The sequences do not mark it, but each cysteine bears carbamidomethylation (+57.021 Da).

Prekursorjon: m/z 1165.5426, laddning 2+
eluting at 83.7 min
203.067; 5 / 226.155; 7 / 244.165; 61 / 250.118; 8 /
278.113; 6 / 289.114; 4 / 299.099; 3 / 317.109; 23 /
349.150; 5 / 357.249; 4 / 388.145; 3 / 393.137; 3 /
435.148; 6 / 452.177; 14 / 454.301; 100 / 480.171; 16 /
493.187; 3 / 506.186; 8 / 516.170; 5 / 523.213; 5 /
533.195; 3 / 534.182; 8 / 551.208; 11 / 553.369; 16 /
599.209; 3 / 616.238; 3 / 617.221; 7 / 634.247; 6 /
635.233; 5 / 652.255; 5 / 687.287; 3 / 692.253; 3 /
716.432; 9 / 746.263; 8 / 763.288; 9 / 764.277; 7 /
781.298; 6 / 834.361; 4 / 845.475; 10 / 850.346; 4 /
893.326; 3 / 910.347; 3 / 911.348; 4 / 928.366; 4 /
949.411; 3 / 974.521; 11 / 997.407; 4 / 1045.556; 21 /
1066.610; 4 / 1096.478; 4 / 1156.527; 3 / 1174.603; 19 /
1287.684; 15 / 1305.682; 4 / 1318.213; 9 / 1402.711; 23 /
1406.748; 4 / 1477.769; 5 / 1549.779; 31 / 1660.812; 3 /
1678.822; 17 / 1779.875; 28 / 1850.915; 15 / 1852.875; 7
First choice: SDNYATEFDLEAEEYVPLPK
Certainty: 99%
Next best: n/a
PTMs: none
Chemical formula: C105H152N22O38
Error: +2.9 ppm
Share of listed intensity explained: 84%
Source protein: RuvB-like helicase (A0A7M7QZV2)
Residues: 206-225
Order taken from the database: S1-D2, P19-K20
Fragment assignments: 454.301 [y4+], 244.165 [y2+], 1549.779 [y13+], 1779.875 [y15+], 1402.711 [y12+], 317.109 [b3+], 1045.556 [y9+], 1174.603 [y10+], 1678.822 [y14+], 553.369 [y5+], 480.171 [b4+], 1287.684 [y11+], 1850.915 [y16+], 452.177 [a4+], 974.521 [y8+], 551.208 [b5+], 845.475 [y7+], 763.288 [b7-H2O+], 716.432 [y6+], 250.118 [int NY-CO], 534.182 [b5-NH3+], 764.277 [b7-NH3+], 226.155 [y2-H2O+], 634.247 [b6-H2O+], 278.113 [int NY], 781.298 [b7+], 523.213 [a5+], 635.233 [b6-NH3+], 203.067 [b2+], 349.150 [int NYA], 652.255 [b6+], 357.249 [y3+], 928.366 [b8+], 911.348 [b8-NH3+], 289.114 [a3+], 1156.527 [parent-H2O++], 299.099 [b3-H2O+], 910.347 [b8-H2O+], 1660.812 [y14-H2O+], 533.195 [b5-H2O+], 393.137 [int DNY]

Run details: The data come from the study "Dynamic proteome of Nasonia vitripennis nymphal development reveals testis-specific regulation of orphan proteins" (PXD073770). The biological material was derived from Nasonia vitripennis. The sample was digested using trypsin. The mass spectrometer was Q Exactive HF.